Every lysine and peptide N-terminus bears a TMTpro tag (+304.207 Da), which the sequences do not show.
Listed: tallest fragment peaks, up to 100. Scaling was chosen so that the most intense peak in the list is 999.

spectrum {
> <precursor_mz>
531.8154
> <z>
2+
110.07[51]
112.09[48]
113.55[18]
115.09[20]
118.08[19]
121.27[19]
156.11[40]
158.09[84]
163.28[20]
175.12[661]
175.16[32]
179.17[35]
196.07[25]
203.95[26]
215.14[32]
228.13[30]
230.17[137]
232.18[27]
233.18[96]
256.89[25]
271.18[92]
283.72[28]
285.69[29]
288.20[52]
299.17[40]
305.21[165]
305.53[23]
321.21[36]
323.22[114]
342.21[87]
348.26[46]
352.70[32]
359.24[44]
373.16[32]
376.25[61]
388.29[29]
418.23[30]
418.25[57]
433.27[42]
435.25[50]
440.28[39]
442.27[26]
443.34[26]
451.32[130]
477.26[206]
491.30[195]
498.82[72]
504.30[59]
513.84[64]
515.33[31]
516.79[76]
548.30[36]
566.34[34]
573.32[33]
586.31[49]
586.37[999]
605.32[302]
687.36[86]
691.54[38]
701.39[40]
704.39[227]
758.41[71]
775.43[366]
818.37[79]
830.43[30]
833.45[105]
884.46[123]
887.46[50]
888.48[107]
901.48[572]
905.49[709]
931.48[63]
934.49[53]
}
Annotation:
175.12  y1 +R
288.20  y2 +L
359.24  y3 +A
515.33  y5 +GV
586.37  y6 +A
701.39  y7 +D
477.26  b2 +GD
548.30  b3 +A
605.32  b4 +G
704.39  b5 +V
775.43  b6 +A
158.09  y1-NH3
271.18  y2-NH3
342.21  y3-NH3
228.13  int(AGV)
299.17  int(AGVA)
112.09  immonium R-NH3
305.21  tag ion
Potential peptides:
1) GDAGVALR [very strong]
Modified residues: only the fixed ones; Precursor error: +0.8 ppm; Explained intensity: 46%; Neutral mass: 1061.616 Da

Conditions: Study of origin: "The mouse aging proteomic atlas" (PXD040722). The sample was taken from Mus musculus. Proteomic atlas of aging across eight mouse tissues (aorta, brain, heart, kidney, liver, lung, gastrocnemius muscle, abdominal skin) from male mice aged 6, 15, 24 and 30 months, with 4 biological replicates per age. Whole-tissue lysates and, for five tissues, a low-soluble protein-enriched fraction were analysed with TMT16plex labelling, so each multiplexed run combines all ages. Sample details: strain: C57BL/6J; genotype: wild type; mixed in run: ages 6, 15, 24 and 30 months. For digestion, trypsin was used. Run on Orbitrap Fusion Lumos.